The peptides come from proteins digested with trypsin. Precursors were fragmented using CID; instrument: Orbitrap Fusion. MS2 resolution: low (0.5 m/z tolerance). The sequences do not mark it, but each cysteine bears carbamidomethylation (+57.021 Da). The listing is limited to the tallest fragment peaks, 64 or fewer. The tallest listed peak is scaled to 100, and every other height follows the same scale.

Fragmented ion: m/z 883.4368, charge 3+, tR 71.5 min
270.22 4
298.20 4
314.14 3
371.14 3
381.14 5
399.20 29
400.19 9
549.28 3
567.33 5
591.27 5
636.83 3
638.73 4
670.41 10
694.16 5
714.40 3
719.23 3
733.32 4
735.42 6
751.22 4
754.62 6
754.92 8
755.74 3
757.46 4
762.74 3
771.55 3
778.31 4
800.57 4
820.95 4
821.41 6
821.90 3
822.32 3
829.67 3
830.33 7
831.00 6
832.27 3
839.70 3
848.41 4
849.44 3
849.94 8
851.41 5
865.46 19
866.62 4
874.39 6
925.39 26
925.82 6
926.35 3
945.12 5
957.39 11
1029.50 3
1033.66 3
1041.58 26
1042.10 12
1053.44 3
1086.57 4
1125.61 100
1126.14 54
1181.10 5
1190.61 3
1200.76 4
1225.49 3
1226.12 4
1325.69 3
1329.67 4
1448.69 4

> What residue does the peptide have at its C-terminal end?
K, that is, lysine.

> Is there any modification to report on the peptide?
None.

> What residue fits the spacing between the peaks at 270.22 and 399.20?
Spacing 128.98 -> glutamate (E), residue mass 129.04.

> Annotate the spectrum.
{"670.41": "y6", "925.39": "y9", "1200.76": "y11", "1329.67": "y12", "957.39": "y18²⁺", "1041.58": "y20²⁺", "1125.61": "y22²⁺", "849.94": "y25³⁺", "270.22": "b3", "399.20": "b4", "567.33": "b6", "735.42": "b8", "1448.69": "b15", "549.28": "b6-H2O", "400.19": "b4 iso1"}

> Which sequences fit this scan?
TPAEPAPAPESSALEFKPASPPAEEK
Conf.: 99%

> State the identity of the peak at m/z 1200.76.
For m/z 1200.76, the assignment is y11: the last 11 residues (FKPASPPAEEK), charge 1+.

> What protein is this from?
Uncharacterized protein (AB1Y20_019917, A0AB34JS72), residues 50 to 75.